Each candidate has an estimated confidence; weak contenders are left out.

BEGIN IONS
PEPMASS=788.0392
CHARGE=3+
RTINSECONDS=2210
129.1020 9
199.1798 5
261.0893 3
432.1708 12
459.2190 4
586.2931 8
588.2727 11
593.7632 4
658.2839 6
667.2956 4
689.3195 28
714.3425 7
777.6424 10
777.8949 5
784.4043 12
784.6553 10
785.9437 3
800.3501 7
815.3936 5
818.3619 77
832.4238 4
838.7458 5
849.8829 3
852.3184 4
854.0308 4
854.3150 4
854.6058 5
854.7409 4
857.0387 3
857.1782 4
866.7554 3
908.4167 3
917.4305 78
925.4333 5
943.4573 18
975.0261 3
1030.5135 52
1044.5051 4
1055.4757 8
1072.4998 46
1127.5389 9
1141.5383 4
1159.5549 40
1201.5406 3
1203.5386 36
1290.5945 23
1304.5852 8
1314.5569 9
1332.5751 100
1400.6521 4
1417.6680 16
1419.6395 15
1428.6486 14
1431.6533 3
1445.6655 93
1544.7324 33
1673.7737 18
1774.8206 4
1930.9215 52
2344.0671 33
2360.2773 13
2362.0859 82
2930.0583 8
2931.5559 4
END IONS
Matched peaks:
- 432.17: y5
- 588.27: y6 +R
- 689.32: y7 +T
- 818.36: y8 +E
- 917.43: y9 +V
- 459.22: y9++
- 1030.51: y10 +L
- 1159.55: y11 +E
- 1290.59: y12 +M
- 1419.64: y13 +E
- 586.29: b5
- 815.39: b7 +QT
- 943.46: b8 +Q
- 1072.50: b9 +E
- 1203.54: b10 +M
- 1332.58: b11 +E
- 1445.67: b12 +L
- 1544.73: b13 +V
- 1673.77: b14 +E
- 1774.82: b15 +T
- 1930.92: b16 +R
- 800.35: y8-H2O
- 1141.54: y11-H2O
- 1055.48: b9-NH3
- 593.76: b10-NH3++
- 658.28: b11-NH3++
- 1428.65: b12-NH3
- 1044.51: a9
- 1304.59: a11
- 1417.67: a12
- 2362.09: p
- 261.09: internal-EM
Peptide: RKGEDQTQEMELVETRPSGDG (secure, 99%)
PTMs: none
Molecular formula: C94H156N30O39S
Monoisotopic mass: 2361.0867 Da
Precursor error: +3.9 ppm
Explained intensity: 81%
Bonds covered: 11 of 20
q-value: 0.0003
Observed mass: 2361.096 Da
Order not shown by the fragments: R1-D5, Q6-T7, P17-G21

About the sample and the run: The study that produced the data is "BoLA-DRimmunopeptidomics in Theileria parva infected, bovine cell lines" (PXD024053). The sample was prepared from Bos taurus. Digestion: none; peptides measured without protease treatment.